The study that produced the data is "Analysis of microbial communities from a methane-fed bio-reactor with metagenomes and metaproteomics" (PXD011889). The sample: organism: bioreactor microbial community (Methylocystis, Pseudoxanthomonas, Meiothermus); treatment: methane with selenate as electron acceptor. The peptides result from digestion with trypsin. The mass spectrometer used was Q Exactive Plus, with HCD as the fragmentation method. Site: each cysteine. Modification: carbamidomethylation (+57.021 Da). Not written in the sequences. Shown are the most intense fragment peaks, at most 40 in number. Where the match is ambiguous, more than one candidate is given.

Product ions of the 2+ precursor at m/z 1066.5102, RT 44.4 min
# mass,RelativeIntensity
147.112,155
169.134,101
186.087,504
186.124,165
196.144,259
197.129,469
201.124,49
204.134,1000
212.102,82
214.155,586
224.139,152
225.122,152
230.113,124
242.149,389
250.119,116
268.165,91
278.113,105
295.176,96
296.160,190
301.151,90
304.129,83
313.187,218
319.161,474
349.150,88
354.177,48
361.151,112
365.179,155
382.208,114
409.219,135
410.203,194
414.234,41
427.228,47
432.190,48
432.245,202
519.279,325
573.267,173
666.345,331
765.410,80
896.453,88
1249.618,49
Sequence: QLANYTQM(ox)GGGVMVFSLDGK (98%)
Formula: C92H146N24O30S2; Calculated monoisotopic mass: 2131.0078 Da; Error: -0.9 ppm; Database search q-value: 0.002; Measured neutral mass: 2131.006 Da; Order not shown by the fragments: Q1-L2, Y5-V12
Identified fragments:
- 147.112: y1
- 186.087: internal-AN
- 186.124: y2-H2O
- 201.124: internal-SL
- 204.134: y2
- 212.102: internal-TQ-H2O
- 214.155: a2
- 224.139: b2-H2O
- 225.122: b2-NH3
- 230.113: internal-TQ
- 242.149: b2
- 250.119: internal-NY-CO
- 278.113: internal-NY
- 295.176: b3-H2O
- 296.160: b3-NH3
- 301.151: y3-H2O
- 313.187: b3
- 319.161: y3
- 349.150: internal-ANY
- 409.219: b4-H2O
- 410.203: b4-NH3
- 414.234: y4-H2O
- 427.228: b4
- 432.245: y4
- 519.279: y5
- 573.267: b5-NH3
- 666.345: y6
- 765.410: y7
- 896.453: y8
- 1249.618: y13-CH4SO